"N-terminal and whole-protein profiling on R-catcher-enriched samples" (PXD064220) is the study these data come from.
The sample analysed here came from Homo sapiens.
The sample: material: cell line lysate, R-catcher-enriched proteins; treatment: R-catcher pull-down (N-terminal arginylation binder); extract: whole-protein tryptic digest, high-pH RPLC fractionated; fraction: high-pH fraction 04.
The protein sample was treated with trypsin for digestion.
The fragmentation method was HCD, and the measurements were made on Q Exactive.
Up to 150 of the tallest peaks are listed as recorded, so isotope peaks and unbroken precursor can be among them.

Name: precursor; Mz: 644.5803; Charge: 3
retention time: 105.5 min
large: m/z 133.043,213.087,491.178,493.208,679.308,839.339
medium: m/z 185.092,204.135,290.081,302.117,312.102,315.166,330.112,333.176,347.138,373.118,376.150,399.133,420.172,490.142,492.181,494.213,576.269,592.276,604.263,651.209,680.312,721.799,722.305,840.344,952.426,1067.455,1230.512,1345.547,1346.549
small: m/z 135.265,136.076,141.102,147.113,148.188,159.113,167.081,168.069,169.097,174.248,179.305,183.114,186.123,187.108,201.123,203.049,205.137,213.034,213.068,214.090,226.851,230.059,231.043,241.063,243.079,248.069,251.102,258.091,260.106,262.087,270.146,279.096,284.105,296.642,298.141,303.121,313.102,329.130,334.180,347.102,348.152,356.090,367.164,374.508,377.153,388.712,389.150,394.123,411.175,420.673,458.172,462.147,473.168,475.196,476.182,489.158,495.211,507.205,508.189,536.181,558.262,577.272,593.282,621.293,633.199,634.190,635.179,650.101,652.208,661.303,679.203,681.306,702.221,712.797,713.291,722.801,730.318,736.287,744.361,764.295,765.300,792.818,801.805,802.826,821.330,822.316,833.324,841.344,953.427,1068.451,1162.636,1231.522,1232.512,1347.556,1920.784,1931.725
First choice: C(+39.99)SVC(+57.02)PDYDLC(+57.02)SVC(+57.02)EGK (0.75)
Precursor neutral mass: 1930.719 Da
Annotated peaks:
m/z 133.043: C(cam) immonium
m/z 136.076: Y immonium
m/z 147.113: y1
m/z 185.092: internal PD-CO
m/z 186.123: y2-H2O
m/z 187.108: y2-NH3
m/z 203.049: a2
m/z 204.135: y2
m/z 205.137: y2 isotope
m/z 213.034: b2-H2O
m/z 213.087: internal PD
m/z 214.090: internal PD isotope
m/z 230.059: internal C(+57.02)S-H2O
m/z 231.043: b2
m/z 248.069: internal C(+57.02)S
m/z 251.102: internal DY-CO
m/z 258.091: internal C(+57.02)P
m/z 260.106: internal VC(+57.02)
m/z 262.087: internal C(+57.02)E-CO
m/z 279.096: internal DY
m/z 290.081: internal C(+57.02)E
m/z 296.642: y5++
m/z 302.117: a3
m/z 303.121: a3 isotope
m/z 312.102: b3-H2O
m/z 313.102: b3-H2O isotope
m/z 315.166: y3-H2O
m/z 329.130: internal SVC(+57.02)-H2O
m/z 330.112: b3
m/z 333.176: y3
m/z 334.180: y3 isotope
m/z 347.102: internal C(+57.02)EG
m/z 347.138: internal SVC(+57.02)
m/z 373.118: internal C(+57.02)PD
m/z 376.150: internal PDY
m/z 377.153: internal PDY isotope
m/z 389.150: internal DLC(+57.02)
m/z 394.123: internal DYD
m/z 420.172: y7++
m/z 420.673: y7++ isotope
m/z 462.147: a4
m/z 475.196: y4-H2O
m/z 476.182: y4-NH3
m/z 490.142: b4
m/z 491.178: internal PDYD
m/z 492.181: internal PDYD isotope
m/z 493.208: y4
m/z 494.213: y4 isotope
m/z 507.205: internal DYDL
m/z 536.181: internal C(+57.02)PDY
m/z 592.276: y5
m/z 593.282: y5 isotope
m/z 604.263: internal PDYDL
m/z 661.303: y6-H2O
m/z 679.308: y6
m/z 680.312: y6 isotope
m/z 702.221: b6
m/z 712.797: y12-H2O++
m/z 713.291: y12-NH3++
m/z 721.799: y12++
m/z 722.305: y12++ isotope
m/z 722.801: y12++ 2nd isotope
m/z 764.295: internal PDYDLC(+57.02)
m/z 765.300: internal PDYDLC(+57.02) isotope
m/z 792.818: y13-H2O++
m/z 801.805: y13++
m/z 821.330: y7-H2O
m/z 822.316: y7-NH3
m/z 839.339: y7
m/z 840.344: y7 isotope
m/z 841.344: y7 2nd isotope
m/z 952.426: y8
m/z 953.427: y8 isotope
m/z 1067.455: y9
m/z 1068.451: y9 isotope
m/z 1230.512: y10
m/z 1231.522: y10 isotope
m/z 1345.547: y11
m/z 1346.549: y11 isotope
m/z 1347.556: y11 2nd isotope
m/z 1931.725: precursor